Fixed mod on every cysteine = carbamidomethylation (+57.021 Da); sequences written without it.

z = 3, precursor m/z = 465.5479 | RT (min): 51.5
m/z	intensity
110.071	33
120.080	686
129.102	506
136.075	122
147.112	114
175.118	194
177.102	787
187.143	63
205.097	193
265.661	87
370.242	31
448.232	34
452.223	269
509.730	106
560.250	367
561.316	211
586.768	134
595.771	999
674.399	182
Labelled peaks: {"175.118": "y1 +R", "265.661": "y4++ +AQR", "509.730": "y8++", "560.250": "y9++ +T", "595.771": "y10++ +A", "205.097": "b2 +GF", "586.768": "y10-H2O++", "177.102": "a2", "120.080": "immonium F"}
Likeliest peptide: GFATDEEDAQRR, probability 99%
Share of listed intensity explained: 69%
Bond coverage: 5 of 11
From protein: Exodeoxyribonuclease III / apurinic/apyrimidinic endodeoxyribonuclease VI (xthA, Q88IV9)
Protein's organism: Pseudomonas putida

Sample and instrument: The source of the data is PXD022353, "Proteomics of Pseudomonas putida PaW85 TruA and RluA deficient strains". The sample was sourced from Pseudomonas putida KT2440. Protease for the digest: trypsin. What were the spectra measured on? LTQ Orbitrap XL.